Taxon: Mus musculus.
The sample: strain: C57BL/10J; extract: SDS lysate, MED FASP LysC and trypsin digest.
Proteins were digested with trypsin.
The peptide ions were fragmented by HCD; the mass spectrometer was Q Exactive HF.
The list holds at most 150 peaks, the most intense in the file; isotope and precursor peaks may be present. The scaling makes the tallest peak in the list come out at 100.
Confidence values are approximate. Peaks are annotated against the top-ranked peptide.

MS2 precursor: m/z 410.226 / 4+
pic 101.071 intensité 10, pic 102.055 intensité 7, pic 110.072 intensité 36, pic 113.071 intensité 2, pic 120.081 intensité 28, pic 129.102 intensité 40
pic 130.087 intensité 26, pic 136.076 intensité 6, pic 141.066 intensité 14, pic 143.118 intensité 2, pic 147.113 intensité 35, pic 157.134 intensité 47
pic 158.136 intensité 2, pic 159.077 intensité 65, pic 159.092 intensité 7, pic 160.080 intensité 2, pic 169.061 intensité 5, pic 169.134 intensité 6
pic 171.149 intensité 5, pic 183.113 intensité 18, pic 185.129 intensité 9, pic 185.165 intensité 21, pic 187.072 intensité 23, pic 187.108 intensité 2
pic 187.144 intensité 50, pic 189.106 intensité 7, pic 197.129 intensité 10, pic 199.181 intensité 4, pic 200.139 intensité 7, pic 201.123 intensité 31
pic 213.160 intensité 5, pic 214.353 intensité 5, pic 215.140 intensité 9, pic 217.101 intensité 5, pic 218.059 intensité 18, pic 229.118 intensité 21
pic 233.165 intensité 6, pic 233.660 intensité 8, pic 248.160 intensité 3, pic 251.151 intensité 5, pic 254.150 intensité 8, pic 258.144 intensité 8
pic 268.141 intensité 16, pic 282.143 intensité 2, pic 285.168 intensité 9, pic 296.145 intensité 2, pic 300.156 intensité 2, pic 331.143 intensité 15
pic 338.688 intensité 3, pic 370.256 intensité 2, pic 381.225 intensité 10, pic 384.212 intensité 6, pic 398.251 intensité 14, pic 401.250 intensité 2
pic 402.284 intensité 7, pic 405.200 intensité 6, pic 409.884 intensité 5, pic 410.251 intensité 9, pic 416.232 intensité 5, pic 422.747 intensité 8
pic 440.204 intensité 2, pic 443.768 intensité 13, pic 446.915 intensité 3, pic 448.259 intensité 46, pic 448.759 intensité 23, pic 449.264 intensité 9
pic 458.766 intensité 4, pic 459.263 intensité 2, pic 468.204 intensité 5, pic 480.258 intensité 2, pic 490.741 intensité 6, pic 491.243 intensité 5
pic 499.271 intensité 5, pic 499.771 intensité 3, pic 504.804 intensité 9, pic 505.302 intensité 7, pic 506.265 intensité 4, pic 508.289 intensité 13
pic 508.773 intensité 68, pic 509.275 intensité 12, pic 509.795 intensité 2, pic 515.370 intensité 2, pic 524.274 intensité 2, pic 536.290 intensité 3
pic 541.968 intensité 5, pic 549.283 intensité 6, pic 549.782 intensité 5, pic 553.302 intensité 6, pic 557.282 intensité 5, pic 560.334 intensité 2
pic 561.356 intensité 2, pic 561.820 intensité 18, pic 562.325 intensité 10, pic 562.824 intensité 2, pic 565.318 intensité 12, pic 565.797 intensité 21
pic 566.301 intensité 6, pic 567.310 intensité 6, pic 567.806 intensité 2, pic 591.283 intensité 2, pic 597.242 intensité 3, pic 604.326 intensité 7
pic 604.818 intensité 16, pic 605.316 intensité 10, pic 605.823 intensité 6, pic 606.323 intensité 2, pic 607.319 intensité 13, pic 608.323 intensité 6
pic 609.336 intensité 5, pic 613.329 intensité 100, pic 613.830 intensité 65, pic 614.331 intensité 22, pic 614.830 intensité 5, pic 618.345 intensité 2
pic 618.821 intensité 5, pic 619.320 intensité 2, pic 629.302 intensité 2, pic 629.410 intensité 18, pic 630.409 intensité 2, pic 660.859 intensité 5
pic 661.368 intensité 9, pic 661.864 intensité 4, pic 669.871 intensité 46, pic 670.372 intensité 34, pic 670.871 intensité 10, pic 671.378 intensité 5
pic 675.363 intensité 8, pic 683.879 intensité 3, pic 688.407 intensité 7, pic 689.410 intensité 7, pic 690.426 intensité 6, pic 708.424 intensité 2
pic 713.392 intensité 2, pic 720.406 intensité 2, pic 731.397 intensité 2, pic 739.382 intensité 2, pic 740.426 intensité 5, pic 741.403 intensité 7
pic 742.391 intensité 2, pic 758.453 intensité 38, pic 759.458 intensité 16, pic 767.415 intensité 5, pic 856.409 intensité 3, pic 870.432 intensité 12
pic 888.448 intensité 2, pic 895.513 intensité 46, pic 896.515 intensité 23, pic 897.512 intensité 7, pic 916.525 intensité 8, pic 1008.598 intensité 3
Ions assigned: 147.113 y1; 402.284 y3; 515.370 y4; 629.410 y5; 758.453 y6; 895.513 y7; 448.259 y7²⁺; 1008.598 y8; 504.804 y8²⁺; 561.820 y9²⁺; 613.329 y10²⁺; 669.871 y11²⁺; 446.915 y11³⁺; 229.118 b2; 300.156 b3; 129.102 y1-H2O; 130.087 y1-NH3; 604.326 y10-H2O²⁺; 604.818 y10-NH3²⁺; 660.859 y11-H2O²⁺; 282.143 b3-H2O; 201.123 a2; 331.143 int(LCN); 468.204 int(CNIH); 102.055 immonium E; 110.072 immonium H; 448.759 y7²⁺ M+1; 449.264 y7²⁺ M+2; 505.302 y8²⁺ M+1; 562.325 y9²⁺ M+1; 562.824 y9²⁺ M+2; 605.316 y10-NH3²⁺ M+1; 605.823 y10-NH3²⁺ M+2; 606.323 y10-NH3²⁺ M+3; 613.830 y10²⁺ M+1; 614.331 y10²⁺ M+2; 614.830 y10²⁺ M+3; 630.409 y5 M+1; 670.372 y11²⁺ M+1; 670.871 y11²⁺ M+2; 671.378 y11²⁺ M+3; 759.458 y6 M+1; 896.515 y7 M+1; 897.512 y7 M+2
Peptide candidates: {"LDALCNIHENIRVK": "confident"}
Formula: C70H120N22O21S
Matched intensity: 49%